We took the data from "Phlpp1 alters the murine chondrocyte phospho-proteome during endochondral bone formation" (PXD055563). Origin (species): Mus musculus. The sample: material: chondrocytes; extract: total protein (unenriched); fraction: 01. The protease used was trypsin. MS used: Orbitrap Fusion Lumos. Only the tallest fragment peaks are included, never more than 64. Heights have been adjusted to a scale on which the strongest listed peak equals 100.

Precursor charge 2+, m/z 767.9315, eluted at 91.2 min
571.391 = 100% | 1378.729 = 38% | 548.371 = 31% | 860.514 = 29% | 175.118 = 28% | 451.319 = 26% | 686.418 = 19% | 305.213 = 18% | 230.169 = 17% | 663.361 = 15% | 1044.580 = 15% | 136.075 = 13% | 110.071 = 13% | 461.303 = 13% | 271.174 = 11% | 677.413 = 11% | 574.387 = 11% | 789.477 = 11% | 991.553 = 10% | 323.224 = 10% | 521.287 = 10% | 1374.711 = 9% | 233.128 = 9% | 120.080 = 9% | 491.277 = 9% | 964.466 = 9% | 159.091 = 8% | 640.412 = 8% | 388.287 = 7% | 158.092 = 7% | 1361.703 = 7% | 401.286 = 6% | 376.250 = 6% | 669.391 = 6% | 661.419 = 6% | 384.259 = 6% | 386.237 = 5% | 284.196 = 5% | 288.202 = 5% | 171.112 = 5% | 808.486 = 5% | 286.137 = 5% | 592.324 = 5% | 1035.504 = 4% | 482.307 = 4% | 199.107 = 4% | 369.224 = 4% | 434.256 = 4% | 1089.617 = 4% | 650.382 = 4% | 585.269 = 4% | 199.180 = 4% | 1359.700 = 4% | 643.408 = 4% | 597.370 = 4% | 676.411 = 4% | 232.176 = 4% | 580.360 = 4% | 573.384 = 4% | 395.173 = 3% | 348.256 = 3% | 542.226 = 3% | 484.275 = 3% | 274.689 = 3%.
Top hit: (+304.21)-ADTAWN(+0.98)AVLLR, probability 0.99
PTMs: a TMTpro tag on the N-terminus and deamidation on N6; Mass error: +0.6 ppm; Matched intensity: 43%; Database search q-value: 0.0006; From protein: UDP-glucose 4-epimerase (Gale, Q8R059); Organism: Mus musculus; Order not fixed by the main ion series: none
Annotated peaks:
175.118	y1
288.202	y2
401.286	y3
571.391	y5
686.418	y6
1044.580	y9
376.250	b1
491.277	b2
592.324	b3
663.361	b4
964.466	b6
1035.504	b7
158.092	y1-17
271.174	y2-17
384.259	y3-17
669.391	y6-17
348.256	a1
284.196	int(AVL)
286.137	int(N(+0.98)AV)
159.091	imm(W)
305.213	intact tag